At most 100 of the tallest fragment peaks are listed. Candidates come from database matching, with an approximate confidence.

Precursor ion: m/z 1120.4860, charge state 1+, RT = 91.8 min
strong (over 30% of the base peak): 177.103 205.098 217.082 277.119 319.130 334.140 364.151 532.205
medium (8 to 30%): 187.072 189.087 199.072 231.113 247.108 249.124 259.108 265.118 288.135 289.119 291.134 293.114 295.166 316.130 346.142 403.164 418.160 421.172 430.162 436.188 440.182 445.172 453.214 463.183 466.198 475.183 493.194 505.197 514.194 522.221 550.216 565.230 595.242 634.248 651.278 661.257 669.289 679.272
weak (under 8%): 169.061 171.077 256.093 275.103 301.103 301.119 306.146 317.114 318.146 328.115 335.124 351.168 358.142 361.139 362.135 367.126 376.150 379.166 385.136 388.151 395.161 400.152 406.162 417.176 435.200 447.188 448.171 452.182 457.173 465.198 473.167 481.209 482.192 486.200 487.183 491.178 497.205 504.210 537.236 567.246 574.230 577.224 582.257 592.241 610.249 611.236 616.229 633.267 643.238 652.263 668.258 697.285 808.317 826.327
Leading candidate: SEFEGFEYI
ID confidence: very strong, 99%
Calculated mass: 1119.4761 Da
Precursor error: +2.4 ppm
Share of listed intensity explained: 21%
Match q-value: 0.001
Order taken from the database: S1-E2, Y8-I9
Peak identities: 217.082: b2, 364.151: b3, 532.205: b5-H2O, 295.166: y2, 475.183: b4-H2O, 679.272: b6-H2O, 550.216: b5, 189.087: a2, 493.194: b4, 669.289: a6, 522.221: a5, 808.317: b7-H2O, 697.285: b6, 465.198: a4, 826.327: b7

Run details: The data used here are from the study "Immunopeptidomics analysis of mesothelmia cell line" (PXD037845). The sample derives from Homo sapiens. These are peptides measured without any protease digest. The experiment used Orbitrap Fusion as its mass spectrometer.